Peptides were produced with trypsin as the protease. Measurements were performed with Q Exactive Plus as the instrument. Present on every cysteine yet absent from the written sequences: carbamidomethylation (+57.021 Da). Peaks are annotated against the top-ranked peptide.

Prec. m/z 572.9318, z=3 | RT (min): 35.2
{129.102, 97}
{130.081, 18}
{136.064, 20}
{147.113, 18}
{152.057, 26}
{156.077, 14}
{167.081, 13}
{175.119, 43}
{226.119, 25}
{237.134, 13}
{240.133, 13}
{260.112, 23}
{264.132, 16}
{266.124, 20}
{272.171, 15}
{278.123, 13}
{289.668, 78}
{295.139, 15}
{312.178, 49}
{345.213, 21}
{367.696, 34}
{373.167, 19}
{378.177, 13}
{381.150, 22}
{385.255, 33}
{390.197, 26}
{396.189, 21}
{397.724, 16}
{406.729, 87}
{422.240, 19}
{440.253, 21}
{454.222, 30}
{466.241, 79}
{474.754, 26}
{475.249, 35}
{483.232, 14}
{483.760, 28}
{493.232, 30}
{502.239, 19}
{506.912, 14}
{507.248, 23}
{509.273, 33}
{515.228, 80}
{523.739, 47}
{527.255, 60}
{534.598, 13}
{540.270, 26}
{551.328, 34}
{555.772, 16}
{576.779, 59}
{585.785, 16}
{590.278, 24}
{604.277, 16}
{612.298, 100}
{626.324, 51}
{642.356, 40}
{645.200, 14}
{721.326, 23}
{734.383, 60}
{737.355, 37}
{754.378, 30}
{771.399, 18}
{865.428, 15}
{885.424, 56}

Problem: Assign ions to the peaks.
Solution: 147.113 [y1]; 390.197 [y3]; 527.255 [y4]; 264.132 [y4²⁺]; 626.324 [y5]; 754.378 [y6]; 885.424 [y7]; 507.248 [y8²⁺]; 555.772 [y9²⁺]; 506.912 [y12³⁺]; 440.253 [b4]; 129.102 [y1-H2O]; 373.167 [y3-NH3]; 737.355 [y6-NH3]; 590.278 [y10-H3PO4²⁺]; 422.240 [b4-H2O]; 509.273 [b5-H3PO4]; 734.383 [b7-H3PO4]; 367.696 [b7-H3PO4²⁺]; 865.428 [b8-H3PO4]; 540.270 [parent-H3PO4³⁺]; 381.150 [int. HQD]

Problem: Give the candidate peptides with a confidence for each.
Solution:
#1 (-17.03)-QSKLS(+79.97)PQMQVHQDK, probability 98%